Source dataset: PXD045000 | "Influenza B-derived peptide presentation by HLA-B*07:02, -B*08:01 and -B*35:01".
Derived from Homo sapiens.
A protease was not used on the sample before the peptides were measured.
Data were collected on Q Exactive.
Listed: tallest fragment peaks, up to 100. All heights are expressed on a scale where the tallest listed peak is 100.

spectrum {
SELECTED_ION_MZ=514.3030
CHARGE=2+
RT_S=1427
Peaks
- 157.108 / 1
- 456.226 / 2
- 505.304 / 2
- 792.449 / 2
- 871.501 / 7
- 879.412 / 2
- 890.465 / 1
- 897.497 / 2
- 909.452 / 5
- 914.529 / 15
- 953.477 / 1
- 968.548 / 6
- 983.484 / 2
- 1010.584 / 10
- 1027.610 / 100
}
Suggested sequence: RPTARINSI (confidence 60%)
Peak annotations: 505.304 (prec-H2O 2+) | 792.449 (b(7)-NH3) | 871.501 (y(8))